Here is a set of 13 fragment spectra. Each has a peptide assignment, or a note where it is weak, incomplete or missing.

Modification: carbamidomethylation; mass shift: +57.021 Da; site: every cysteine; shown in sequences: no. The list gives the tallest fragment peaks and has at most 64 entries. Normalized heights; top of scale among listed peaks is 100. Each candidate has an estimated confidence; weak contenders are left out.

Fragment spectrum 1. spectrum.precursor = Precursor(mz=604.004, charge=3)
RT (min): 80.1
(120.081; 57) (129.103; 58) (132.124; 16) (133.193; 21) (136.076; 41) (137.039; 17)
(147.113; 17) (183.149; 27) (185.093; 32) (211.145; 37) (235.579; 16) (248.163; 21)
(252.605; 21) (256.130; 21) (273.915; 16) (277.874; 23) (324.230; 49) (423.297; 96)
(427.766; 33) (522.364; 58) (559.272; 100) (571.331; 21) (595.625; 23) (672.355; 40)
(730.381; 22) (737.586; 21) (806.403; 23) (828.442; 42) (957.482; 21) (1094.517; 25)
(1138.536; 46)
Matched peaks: {"147.11": "y1+ +K", "559.27": "y5+", "672.36": "y6+ +I", "828.44": "y8+ +GV", "957.48": "y9+ +E", "211.15": "b2+ +(+26.02)-AL", "324.23": "b3+ +I", "423.30": "b4+ +V", "522.36": "b5+ +V", "129.10": "y1-H2O+", "183.15": "a2+", "136.08": "immonium Y"}
Shortlist:
#1 (+26.02)-ALIVVPYAEGVIPDEAK - very likely
PTMs: an acetaldehyde adduct on the N-terminus
Monoisotopic mass: 1808.9924 Da

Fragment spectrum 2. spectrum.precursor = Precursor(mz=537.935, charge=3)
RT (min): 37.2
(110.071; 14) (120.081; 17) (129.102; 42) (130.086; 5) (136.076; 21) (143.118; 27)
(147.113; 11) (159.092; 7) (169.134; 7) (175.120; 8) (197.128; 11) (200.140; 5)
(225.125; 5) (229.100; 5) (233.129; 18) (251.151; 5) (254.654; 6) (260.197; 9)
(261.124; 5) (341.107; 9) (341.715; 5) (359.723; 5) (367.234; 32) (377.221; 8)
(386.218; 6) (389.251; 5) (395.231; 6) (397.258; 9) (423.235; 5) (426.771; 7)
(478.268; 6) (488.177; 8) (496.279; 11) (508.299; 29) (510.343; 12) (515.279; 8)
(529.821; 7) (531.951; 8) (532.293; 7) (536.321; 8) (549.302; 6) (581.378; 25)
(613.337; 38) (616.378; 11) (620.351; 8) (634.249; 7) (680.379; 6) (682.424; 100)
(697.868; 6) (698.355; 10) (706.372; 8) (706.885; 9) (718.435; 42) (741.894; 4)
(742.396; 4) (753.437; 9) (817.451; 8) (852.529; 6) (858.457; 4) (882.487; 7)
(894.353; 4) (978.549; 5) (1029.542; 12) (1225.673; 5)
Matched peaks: {"175.12": "y1+ +R", "508.30": "y4+ +PHV", "254.65": "y4++", "718.44": "y6+ +PL", "359.72": "y6++", "978.55": "y8+ +PY", "634.25": "b5+", "894.35": "b7+ +PY", "341.11": "b3-H2O+", "488.18": "b4-H2O+", "110.07": "immonium H", "120.08": "immonium F", "136.08": "immonium Y"}
Shortlist:
#1 EN(+0.98)NFQPYPLPHVR - long shot
#2 ENN(+0.98)FQPYPLPHVR - long shot
Too few site-determining ions to place the modification firmly.

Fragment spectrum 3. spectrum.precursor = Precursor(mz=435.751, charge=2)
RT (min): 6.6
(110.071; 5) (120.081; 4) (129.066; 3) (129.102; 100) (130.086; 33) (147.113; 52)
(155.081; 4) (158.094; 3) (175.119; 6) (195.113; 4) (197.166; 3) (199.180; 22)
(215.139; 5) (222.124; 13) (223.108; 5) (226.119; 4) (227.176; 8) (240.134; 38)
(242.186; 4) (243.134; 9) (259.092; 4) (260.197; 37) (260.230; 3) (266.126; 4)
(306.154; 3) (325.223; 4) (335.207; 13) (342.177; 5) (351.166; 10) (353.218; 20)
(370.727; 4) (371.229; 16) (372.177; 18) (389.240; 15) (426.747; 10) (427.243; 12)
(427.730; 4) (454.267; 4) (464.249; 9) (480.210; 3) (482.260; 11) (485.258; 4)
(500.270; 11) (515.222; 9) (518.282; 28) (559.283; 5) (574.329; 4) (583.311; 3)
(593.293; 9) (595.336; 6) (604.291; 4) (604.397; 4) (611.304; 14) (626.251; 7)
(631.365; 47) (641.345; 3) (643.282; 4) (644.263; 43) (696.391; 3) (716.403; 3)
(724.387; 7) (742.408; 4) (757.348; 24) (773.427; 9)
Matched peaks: {"147.11": "y1+ +K", "260.20": "y2+ +L", "389.24": "y3+ +E", "518.28": "y4+ +E", "631.37": "y5+ +I", "240.13": "b2+ +KE(-18.01)", "353.22": "b3+ +I", "482.26": "b4+ +E", "611.30": "b5+ +E", "306.15": "b5++", "724.39": "b6+ +L", "129.10": "y1-H2O+", "130.09": "y1-NH3+", "242.19": "y2-H2O+", "371.23": "y3-H2O+", "500.27": "y4-H2O+", "222.12": "b2-H2O+", "223.11": "b2-NH3+", "335.21": "b3-H2O+", "464.25": "b4-H2O+", "593.29": "b5-H2O+", "325.22": "a3+", "454.27": "a4+", "583.31": "a5+", "696.39": "a6+", "426.75": "precursor-H2O++", "215.14": "IE-CO internal", "243.13": "IE internal", "259.09": "EE internal", "372.18": "IEE internal", "485.26": "IEEL internal"}
Shortlist:
#1 KE(-18.01)IEELK - toss-up
#2 E(-18.01)KIEELK - long shot
These differ by one swap of neighbours.

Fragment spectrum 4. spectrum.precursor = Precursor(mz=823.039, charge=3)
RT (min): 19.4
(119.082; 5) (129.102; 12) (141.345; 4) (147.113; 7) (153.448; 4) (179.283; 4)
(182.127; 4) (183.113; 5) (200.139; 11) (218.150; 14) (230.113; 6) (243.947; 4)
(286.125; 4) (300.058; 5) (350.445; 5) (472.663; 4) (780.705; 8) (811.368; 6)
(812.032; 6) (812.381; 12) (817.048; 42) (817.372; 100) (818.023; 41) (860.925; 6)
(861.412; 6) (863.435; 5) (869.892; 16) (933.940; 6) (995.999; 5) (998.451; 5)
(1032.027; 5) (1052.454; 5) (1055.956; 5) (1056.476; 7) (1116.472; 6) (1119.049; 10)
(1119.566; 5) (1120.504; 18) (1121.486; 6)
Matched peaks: {"147.11": "y1+ +K", "218.15": "y2+ +A", "812.38": "y13++", "869.89": "y14++ +N(+0.98)", "933.94": "y15++ +K", "998.45": "y16++ +E", "1120.50": "y18++ +ED", "129.10": "y1-H2O+", "1052.45": "b17-NH3++", "1116.47": "b18-H2O++", "200.14": "a2+", "817.05": "precursor-H2O+++", "817.37": "precursor-NH3+++"}
Shortlist:
#1 QVEDEKN(+0.98)SFREQLEEEEEAK - very likely
PTMs: deamidation on N7
Monoisotopic mass: 2466.1034 Da

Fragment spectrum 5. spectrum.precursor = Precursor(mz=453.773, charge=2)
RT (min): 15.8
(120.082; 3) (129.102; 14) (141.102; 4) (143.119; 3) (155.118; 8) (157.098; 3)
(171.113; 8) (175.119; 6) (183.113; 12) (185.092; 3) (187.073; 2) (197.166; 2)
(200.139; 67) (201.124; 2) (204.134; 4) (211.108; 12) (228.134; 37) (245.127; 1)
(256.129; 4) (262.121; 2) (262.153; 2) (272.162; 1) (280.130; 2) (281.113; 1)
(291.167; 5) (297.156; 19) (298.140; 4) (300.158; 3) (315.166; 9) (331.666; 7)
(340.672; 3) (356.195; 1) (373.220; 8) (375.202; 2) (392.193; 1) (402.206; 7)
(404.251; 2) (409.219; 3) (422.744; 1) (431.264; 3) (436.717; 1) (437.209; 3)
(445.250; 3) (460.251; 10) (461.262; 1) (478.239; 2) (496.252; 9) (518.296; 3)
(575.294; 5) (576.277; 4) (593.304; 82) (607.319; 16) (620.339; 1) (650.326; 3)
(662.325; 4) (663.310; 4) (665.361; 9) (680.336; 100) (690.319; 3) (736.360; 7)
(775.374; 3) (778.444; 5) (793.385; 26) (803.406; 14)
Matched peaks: {"518.30": "y4+", "665.36": "y5+ +F", "778.44": "y6+ +L", "129.10": "y1-H2O+", "120.08": "immonium F"}
Shortlist:
#1 KLFKQDK - long shot
#2 KLFTIER - long shot
The fragments do not clearly separate these candidates.

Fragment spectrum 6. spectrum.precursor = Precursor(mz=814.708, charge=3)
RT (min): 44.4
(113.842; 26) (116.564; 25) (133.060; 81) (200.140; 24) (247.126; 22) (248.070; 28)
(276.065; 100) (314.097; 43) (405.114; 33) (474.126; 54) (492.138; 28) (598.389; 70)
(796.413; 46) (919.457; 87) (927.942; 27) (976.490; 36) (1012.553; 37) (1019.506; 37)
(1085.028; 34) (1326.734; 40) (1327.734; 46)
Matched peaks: {"598.39": "y5+", "1012.55": "y8+ +YNH", "1326.73": "y11+ +SNL", "919.46": "y15++", "1019.51": "y17++ +SI", "276.07": "b2+ +DC", "405.11": "b3+ +E", "492.14": "b4+ +S", "474.13": "b4-H2O+", "248.07": "a2+", "1327.73": "y11+ isotope"}
Shortlist:
#1 DCESICSTYSNLYNHPQLIK - very likely
PTMs: only the fixed ones
Monoisotopic mass: 2441.0991 Da

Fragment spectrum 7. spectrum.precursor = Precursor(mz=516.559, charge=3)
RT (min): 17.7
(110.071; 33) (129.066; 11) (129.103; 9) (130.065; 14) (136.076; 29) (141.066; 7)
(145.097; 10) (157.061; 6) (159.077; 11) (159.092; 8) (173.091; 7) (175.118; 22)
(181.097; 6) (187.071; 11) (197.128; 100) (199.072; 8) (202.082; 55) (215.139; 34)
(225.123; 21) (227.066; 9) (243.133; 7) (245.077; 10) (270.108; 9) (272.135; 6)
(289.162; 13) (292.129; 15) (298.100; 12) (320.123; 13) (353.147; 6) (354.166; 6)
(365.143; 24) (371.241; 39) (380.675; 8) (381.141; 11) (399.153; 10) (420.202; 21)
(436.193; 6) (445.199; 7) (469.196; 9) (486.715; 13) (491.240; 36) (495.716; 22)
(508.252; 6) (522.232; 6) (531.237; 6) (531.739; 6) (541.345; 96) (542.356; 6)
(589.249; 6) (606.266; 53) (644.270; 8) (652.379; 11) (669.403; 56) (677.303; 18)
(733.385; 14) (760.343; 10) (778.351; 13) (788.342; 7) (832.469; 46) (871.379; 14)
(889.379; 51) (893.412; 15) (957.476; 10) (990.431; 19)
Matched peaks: {"175.12": "y1+ +R", "289.16": "y2+ +N", "420.20": "y3+ +M", "491.24": "y4+ +A", "606.27": "y5+ +D", "677.30": "y6+ +A", "778.35": "y7+ +T", "889.38": "y8+ +E(-18.01)", "445.20": "y8++", "990.43": "y9+ +T", "495.72": "y9++", "531.24": "y10++ +A", "243.13": "b2+ +EL", "272.14": "y2-NH3+", "760.34": "y7-H2O+", "380.68": "y7-H2O++", "436.19": "y8-H2O++", "486.72": "y9-H2O++", "522.23": "y10-H2O++", "644.27": "y12-H2O++", "225.12": "b2-H2O+", "354.17": "b3-H2O+", "469.20": "b4-H2O+", "215.14": "a2+", "399.15": "DATE(-18.01) internal", "531.74": "y10++ isotope"}
Shortlist:
#1 ELEDATE(-18.01)TADAMNR - toss-up
#2 ELEDATET(-18.01)ADAMNR - long shot
#3 ELEDAT(-18.01)ETADAMNR - long shot
Too few site-determining ions to place the modification firmly.

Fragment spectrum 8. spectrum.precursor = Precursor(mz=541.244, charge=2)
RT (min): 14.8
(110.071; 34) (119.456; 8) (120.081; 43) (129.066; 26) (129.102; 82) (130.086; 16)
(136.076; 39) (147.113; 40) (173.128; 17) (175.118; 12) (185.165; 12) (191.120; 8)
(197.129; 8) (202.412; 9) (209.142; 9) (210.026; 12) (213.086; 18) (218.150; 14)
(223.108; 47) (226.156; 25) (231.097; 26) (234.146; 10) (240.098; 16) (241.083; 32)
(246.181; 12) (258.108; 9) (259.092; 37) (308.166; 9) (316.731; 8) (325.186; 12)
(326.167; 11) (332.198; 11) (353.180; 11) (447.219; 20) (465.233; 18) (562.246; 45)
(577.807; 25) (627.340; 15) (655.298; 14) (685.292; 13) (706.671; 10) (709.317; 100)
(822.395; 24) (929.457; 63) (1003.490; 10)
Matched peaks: {"147.11": "y1+ +K", "218.15": "y2+ +A", "332.20": "y3+ +N", "447.22": "y4+ +D", "562.25": "y5+ +D", "709.32": "y6+ +F", "822.40": "y7+ +I", "259.09": "b2+ +EE", "129.10": "y1-H2O+", "130.09": "y1-NH3+", "241.08": "b2-H2O+", "231.10": "a2+", "120.08": "immonium F"}
Shortlist:
#1 EEIFDDNAK picked at isotope +1 - very likely
PTMs: none
Monoisotopic mass: 1079.4771 Da

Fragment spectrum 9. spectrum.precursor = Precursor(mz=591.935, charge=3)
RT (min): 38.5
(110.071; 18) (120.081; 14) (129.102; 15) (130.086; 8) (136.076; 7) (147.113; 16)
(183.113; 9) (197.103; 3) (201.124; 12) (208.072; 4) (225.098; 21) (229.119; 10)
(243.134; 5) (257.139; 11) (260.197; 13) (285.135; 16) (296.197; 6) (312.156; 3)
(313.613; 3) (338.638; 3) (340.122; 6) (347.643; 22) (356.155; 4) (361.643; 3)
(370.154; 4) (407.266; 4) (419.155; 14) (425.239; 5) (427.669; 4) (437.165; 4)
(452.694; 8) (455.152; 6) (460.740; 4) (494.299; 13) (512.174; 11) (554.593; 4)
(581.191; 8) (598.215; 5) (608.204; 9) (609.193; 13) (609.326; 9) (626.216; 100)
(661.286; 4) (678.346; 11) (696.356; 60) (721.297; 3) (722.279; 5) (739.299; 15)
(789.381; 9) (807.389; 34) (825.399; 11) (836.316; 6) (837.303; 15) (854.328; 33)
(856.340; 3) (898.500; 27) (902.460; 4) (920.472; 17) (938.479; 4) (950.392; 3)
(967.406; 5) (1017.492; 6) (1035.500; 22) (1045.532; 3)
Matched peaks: {"147.11": "y1+ +K", "260.20": "y2+ +L", "407.27": "y3+ +F", "494.30": "y4+ +S", "609.33": "y5+ +D", "696.36": "y6+ +S", "807.39": "y7+ +E(-18.01)", "920.47": "y8+ +L", "460.74": "y8++", "1035.50": "y9+ +D", "225.10": "b2+ +SH", "340.12": "b3+ +D", "455.15": "b4+ +D", "512.17": "b5+ +G", "626.22": "b6+ +N", "313.61": "b6++", "739.30": "b7+ +I", "370.15": "b7++", "854.33": "b8+ +D", "427.67": "b8++", "967.41": "b9+ +L", "129.10": "y1-H2O+", "130.09": "y1-NH3+", "678.35": "y6-H2O+", "789.38": "y7-H2O+", "902.46": "y8-H2O+", "1017.49": "y9-H2O+", "608.20": "b6-H2O+", "609.19": "b6-NH3+", "721.30": "b7-H2O+", "722.28": "b7-NH3+", "361.64": "b7-NH3++", "836.32": "b8-H2O+", "837.30": "b8-NH3+", "419.16": "b8-NH3++", "950.39": "b9-NH3+", "197.10": "a2+", "201.12": "ID-CO internal", "229.12": "ID internal", "312.16": "LE(-18.01)S internal", "437.17": "SDSF internal", "110.07": "immonium H", "120.08": "immonium F"}
Shortlist:
#1 SHDDGNIDLE(-18.01)SDSFLK - likely
#2 SHDDGNIDLES(-18.01)DSFLK - long shot
Too few site-determining ions to place the modification firmly.

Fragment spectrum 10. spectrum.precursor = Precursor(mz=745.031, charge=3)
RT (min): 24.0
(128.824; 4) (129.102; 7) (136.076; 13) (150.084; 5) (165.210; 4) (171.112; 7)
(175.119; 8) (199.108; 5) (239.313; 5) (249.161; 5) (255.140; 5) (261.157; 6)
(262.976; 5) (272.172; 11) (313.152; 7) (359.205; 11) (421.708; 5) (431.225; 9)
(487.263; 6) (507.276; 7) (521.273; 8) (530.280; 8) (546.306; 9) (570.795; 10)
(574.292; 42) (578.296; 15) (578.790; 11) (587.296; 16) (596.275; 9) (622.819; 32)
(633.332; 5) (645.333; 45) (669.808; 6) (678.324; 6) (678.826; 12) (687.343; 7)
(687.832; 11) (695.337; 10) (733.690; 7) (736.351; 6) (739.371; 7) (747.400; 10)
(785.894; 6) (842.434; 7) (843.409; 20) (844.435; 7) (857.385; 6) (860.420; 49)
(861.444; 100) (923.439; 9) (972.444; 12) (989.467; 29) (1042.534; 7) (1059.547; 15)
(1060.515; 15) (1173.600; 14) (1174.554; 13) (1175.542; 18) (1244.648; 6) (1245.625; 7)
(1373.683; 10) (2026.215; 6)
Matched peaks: {"175.12": "y1+ +R", "272.17": "y2+ +P", "359.21": "y3+ +S", "487.26": "y4+ +Q", "574.29": "y5+ +S", "645.33": "y6+ +A", "860.42": "y8+ +NT", "989.47": "y9+ +E", "1060.52": "y10+ +A", "1174.55": "y11+ +N", "546.31": "b5+", "633.33": "b6+ +S", "861.44": "b8+ +LD", "431.23": "b8++", "1059.55": "b10+ +PT", "530.28": "b10++", "1173.60": "b11+ +N", "587.30": "b11++", "1244.65": "b12+ +A", "622.82": "b12++", "1373.68": "b13+ +E", "687.34": "b13++", "843.41": "y8-NH3+", "421.71": "y8-H2O++", "972.44": "y9-NH3+", "521.27": "b10-H2O++", "578.30": "b11-H2O++", "578.79": "b11-NH3++", "678.32": "b13-H2O++", "678.83": "b13-NH3++", "785.89": "b15-H2O++", "739.37": "precursor-NH3+++", "171.11": "PT-CO internal", "199.11": "PT internal", "313.15": "PTN internal"}
Shortlist:
#1 PPTHLSLDPTNAENTASQSPR - near certain
PTMs: none
Monoisotopic mass: 2232.0771 Da

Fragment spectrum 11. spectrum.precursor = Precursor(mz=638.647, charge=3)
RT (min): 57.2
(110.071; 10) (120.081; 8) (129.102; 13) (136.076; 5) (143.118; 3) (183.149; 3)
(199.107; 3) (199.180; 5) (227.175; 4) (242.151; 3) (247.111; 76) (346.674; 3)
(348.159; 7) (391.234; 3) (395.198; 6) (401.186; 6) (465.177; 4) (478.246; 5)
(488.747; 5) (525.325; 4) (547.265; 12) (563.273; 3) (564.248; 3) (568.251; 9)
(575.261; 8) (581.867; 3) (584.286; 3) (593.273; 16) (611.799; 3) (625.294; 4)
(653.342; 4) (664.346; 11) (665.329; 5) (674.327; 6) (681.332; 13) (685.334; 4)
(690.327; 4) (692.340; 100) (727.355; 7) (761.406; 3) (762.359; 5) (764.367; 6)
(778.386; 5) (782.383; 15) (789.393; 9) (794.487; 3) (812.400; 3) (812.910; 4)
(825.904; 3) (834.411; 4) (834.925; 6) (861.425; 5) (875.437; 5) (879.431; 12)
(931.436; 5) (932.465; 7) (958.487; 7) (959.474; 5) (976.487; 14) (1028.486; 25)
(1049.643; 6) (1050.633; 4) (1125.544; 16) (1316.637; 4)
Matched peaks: {"247.11": "y2+ +PM", "348.16": "y3+ +T", "931.44": "y8+", "1028.49": "y9+ +P", "1125.54": "y10+ +P", "563.27": "y10++", "611.80": "y11++ +P", "478.25": "b3+ +KYW", "593.27": "b4+ +D", "692.34": "b5+ +V", "346.67": "b5++", "789.39": "b6+ +P", "395.20": "b6++", "1316.64": "b11+", "834.41": "b14++ +HIT", "575.26": "b4-H2O+", "674.33": "b5-H2O+", "825.90": "b14-NH3++", "664.35": "a5+", "199.11": "TP internal", "391.23": "VPPP internal", "465.18": "YWD internal", "564.25": "YWDV internal", "568.25": "PGFEH internal", "625.29": "PPPGFE internal", "681.33": "PGFEHI internal", "110.07": "immonium H", "120.08": "immonium F", "136.08": "immonium Y"}
Shortlist:
#1 KYWDVPPPGFEHITPM - near certain
PTMs: none
Monoisotopic mass: 1912.9182 Da

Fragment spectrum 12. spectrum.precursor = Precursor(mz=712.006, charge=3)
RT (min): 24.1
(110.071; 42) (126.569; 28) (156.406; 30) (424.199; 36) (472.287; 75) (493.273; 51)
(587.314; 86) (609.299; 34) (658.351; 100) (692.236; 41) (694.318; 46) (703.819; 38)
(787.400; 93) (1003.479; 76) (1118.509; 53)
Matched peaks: {"472.29": "y4+", "587.31": "y5+ +D", "658.35": "y6+ +A", "787.40": "y7+ +E", "1003.48": "y9+ +SE", "1118.51": "y10+ +D", "493.27": "b4+", "110.07": "immonium H"}
Shortlist:
#1 ELLHPSPNQDSEEADSIPR - very likely
PTMs: none
Monoisotopic mass: 2132.9974 Da

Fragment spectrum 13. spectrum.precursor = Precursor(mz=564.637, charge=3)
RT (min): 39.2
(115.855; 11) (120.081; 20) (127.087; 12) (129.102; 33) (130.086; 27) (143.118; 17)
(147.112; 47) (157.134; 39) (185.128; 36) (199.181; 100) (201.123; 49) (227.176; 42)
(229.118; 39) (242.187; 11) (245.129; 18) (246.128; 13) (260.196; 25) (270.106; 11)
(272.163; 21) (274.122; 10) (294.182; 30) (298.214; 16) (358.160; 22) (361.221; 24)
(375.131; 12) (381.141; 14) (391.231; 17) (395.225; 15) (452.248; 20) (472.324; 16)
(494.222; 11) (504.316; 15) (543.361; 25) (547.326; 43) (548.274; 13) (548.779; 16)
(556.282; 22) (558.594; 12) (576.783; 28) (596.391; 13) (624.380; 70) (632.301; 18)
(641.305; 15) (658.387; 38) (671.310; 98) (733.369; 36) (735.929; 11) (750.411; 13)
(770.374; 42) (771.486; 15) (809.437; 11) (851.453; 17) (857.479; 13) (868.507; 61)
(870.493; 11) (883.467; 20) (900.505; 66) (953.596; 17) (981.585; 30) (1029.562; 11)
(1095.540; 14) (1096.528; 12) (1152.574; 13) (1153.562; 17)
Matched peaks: {"147.11": "y1+ +K", "556.28": "y5+", "671.31": "y6+ +N(+0.98)", "770.37": "y7+ +V", "883.47": "y8+ +L", "1095.54": "y10+ +PD", "548.27": "y10++", "1152.57": "y11+ +G", "576.78": "y11++", "641.31": "y12++ +E", "733.37": "y14++ +AI", "227.18": "b2+ +II", "298.21": "b3+ +A", "809.44": "b8+", "129.10": "y1-H2O+", "130.09": "y1-NH3+", "632.30": "y12-H2O++", "199.18": "a2+", "270.11": "GPD internal", "548.78": "y10++ isotope"}
Shortlist:
#1 IIAIEGPDLVN(+0.98)GSHQK - near certain
PTMs: deamidation on N11
Monoisotopic mass: 1690.8890 Da

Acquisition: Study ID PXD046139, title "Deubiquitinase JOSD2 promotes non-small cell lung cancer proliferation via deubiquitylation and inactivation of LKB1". The sample derives from Homo sapiens. 293FT/293T cells expressing JOSD2-HA or JOSD2-SBP (or vector); NP40/RIPA lysis; HA-bead or streptavidin pull-down; on-bead trypsin digestion; LC-MS/MS on a Q Exactive Plus. Sample conditions: material: cell lysate affinity pull-down. Digestion: trypsin. The instrument was Q Exactive Plus, and the fragmentation method was HCD.